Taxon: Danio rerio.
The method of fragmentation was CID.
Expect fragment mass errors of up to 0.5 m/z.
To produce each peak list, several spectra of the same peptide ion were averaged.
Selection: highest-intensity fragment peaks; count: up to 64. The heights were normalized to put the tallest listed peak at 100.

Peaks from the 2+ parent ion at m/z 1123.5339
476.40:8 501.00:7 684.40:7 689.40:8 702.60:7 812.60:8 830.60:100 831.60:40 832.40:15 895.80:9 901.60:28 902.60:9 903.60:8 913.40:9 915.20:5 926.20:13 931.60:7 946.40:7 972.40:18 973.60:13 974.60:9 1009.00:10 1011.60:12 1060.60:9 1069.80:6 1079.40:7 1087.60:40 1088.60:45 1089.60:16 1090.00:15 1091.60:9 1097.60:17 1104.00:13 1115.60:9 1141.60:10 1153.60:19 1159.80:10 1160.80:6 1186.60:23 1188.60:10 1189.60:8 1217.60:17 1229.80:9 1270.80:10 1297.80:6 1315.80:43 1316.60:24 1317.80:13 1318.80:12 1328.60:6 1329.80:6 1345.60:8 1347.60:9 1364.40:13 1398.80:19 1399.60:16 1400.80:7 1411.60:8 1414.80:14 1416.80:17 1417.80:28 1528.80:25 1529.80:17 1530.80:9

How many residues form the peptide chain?
Its length is 21 residues.

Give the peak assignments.
476.40 -> y_4; 830.60 -> y_7; 901.60 -> y_8; 972.40 -> y_9; 1087.60 -> y_10; 1186.60 -> y_11; 1315.80 -> y_12; 1414.80 -> y_13; 1528.80 -> y_14; 1009.00 -> y_19++; 931.60 -> b_9; 1060.60 -> b_10; 1159.80 -> b_11; 1345.60 -> b_13; 1416.80 -> b_14; 1297.80 -> y_12-H2O; 913.40 -> b_9-H2O; 1141.60 -> b_11-H2O; 1328.60 -> b_13-NH3; 1398.80 -> b_14-H2O; 831.60 -> y_7 isotope; 902.60 -> y_8 isotope; 973.60 -> y_9 isotope; 1160.80 -> b_11 isotope; 1529.80 -> y_14 isotope

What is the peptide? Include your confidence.
TQM[+15.9949]GGQVNVEVDAAPQEDLTK (99%)

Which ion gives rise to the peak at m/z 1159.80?
That's b_11 at m/z 1159.80, in other words the first 11 residues (TQMGGQVNVEV), charge 1+.

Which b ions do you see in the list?
b9, b10, b11, b13 and b14.